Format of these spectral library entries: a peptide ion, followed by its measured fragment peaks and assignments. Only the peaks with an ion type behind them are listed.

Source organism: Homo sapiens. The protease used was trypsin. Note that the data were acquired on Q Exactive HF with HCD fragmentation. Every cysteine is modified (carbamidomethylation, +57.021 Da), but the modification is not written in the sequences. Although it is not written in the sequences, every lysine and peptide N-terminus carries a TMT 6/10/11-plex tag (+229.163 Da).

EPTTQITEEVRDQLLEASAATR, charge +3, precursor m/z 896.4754
112.0873:6 [imm. R-NH3]
158.0925:13 [y1-NH3]
171.1129:6 [int PT-CO]
175.1191:32 [y1]
181.0972:6 [int PT-H2O]
199.1076:8 [int PT]
230.1704:100 [cleaved tag]
259.1401:6 [y2-NH3]
331.2177:32 [a1]
359.2127:44 [b1]
428.2141:6 [int PTTQ]
505.2739:5 [y5]
576.3105:19 [y6]
658.3592:6 [b4]
705.3524:9 [y7]
715.3918:24 [y13^2+]
786.4194:19 [b5]
818.4359:11 [y8]
899.5054:10 [b6]
931.5219:7 [y9]
935.4902:6 [b14^2+]
1042.5554:8 [y10-NH3]
1056.5536:8 [b16^2+]
1059.5795:17 [y10]
1129.5947:6 [b8]
1156.5946:6 [y11-H2O]
1165.1035:33 [y21^2+]
1174.6067:14 [y11]
1258.6381:10 [b9]
Confidence in the match: 0.99

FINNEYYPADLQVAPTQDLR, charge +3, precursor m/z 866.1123
120.0810:12 [imm. F]
136.0757:100 [imm. Y]
141.1022:15 [int PA-CO]
158.0925:7 [y1-NH3]
169.0972:18 [int PA]
175.1190:27 [y1]
199.1078:5 [int PT]
201.1233:11 [int DL-CO]
229.1185:6 [int DL]
230.1702:32 [cleaved tag]
242.1499:7 [int LQ]
244.0927:5 [int NE]
271.1763:6 [y2-NH3]
284.1240:79 [int PAD]
288.2029:77 [y2]
349.2435:7 [a1]
369.2133:11 [int VAPT]
377.2385:27 [b1]
397.2082:12 [int PADL]
442.1931:14 [int PTQD]
447.1874:8 [int YPAD]
462.3279:5 [a2]
490.3226:19 [b2]
525.2672:8 [int PADLQ]
604.3658:24 [b3]
632.3361:5 [y5]
690.4133:7 [a4]
712.3616:6 [y6-NH3]
718.4088:33 [b4]
729.3888:45 [y6]
800.4257:46 [y7]
819.4561:32 [a5]
830.4230:5 [b5-NH3]
847.4512:95 [b5]
899.4943:31 [y8]
982.5200:21 [a6]
993.4890:5 [b6-NH3]
1010.5153:57 [b6]
1027.5529:11 [y9]
1140.6356:9 [y10]
1145.5824:12 [a7]
1173.5786:26 [b7]
1423.7538:9 [y13]
Confidence in the match: 0.99